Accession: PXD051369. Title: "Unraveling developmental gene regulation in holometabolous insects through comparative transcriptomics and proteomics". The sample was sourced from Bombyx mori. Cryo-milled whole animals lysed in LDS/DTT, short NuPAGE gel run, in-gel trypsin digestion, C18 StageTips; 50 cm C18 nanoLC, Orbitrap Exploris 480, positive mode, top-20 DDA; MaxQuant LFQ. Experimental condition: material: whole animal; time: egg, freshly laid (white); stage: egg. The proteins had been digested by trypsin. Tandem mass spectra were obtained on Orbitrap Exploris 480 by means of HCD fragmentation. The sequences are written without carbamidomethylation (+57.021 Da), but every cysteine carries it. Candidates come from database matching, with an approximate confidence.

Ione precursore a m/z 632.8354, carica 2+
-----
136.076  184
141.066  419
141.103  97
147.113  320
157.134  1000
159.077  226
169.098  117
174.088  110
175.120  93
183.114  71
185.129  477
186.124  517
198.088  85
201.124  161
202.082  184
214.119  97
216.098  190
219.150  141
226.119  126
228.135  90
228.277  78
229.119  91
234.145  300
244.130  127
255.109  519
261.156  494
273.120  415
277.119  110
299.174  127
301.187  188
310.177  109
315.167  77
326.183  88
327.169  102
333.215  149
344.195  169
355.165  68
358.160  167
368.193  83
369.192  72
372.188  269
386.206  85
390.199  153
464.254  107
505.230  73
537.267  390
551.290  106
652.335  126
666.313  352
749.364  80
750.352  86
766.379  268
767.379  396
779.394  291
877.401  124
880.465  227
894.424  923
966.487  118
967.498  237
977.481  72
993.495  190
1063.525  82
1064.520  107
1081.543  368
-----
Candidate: ALNSLNTSMVSK (confidence 0.99)
Molecular formula: C52H93N15O19S; Order not shown by the fragments: A1-L2
Fragment assignments: 147.11 [y1]; 234.15 [y2]; 333.22 [y3]; 464.25 [y4]; 551.29 [y5]; 652.34 [y6]; 766.38 [y7]; 966.49 [y9]; 185.13 [b2]; 299.17 [b3]; 386.21 [b4]; 368.19 [b4-H2O]; 157.13 [a2]; 315.17 [LNS internal]
Further peaks fit a co-eluting peptide: GTNVNLEFENK/2 at m/z 632.81, with 159.08 [b2]; 261.16 [y2]; 273.12 [b3]; 372.19 [b4]; 390.20 [y3]; 537.27 [y4]; 666.31 [y5]; 779.39 [y6]